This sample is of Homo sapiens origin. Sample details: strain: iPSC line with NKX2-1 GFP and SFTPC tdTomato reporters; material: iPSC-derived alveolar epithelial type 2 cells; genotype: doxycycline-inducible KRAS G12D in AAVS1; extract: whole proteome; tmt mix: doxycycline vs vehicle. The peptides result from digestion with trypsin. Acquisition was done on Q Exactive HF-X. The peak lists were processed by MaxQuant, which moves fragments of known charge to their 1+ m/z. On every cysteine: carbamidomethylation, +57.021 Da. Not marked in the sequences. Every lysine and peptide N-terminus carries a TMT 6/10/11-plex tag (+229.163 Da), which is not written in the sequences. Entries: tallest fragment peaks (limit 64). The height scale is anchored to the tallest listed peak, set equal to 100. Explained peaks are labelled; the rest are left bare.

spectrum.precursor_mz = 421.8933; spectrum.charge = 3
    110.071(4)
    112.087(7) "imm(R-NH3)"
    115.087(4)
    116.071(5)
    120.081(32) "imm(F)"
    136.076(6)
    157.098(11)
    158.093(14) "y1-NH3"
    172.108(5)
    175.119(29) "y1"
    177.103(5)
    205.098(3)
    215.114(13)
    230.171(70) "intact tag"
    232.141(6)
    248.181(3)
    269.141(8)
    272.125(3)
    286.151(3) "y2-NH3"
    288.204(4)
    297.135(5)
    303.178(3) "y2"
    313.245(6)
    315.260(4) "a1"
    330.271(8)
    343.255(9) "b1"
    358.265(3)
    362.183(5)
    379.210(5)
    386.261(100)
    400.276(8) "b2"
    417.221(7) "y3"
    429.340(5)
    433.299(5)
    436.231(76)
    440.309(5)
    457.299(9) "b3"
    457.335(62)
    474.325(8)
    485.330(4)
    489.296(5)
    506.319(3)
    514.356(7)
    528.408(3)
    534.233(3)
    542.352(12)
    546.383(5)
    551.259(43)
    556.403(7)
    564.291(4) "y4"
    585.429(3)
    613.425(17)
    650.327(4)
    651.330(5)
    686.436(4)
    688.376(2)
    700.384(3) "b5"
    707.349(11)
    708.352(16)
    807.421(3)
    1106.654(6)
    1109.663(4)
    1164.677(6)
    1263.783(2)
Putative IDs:
- LGGQDFNQR (very strong)
Modified residues: only the fixed ones; Molecular formula: C51[13C]4H87N16[15N]O17; Precursor mass error: +0.8 ppm; Explained intensity: 27%; Cleavages seen: 7 of 8; Source protein: Heat shock 70 kDa protein 13 (HSPA13, P48723); Location: 254-262; Protein's organism: Homo sapiens; Observed mass: 1262.658 Da; Order not fixed by the main ion series: Q4-D5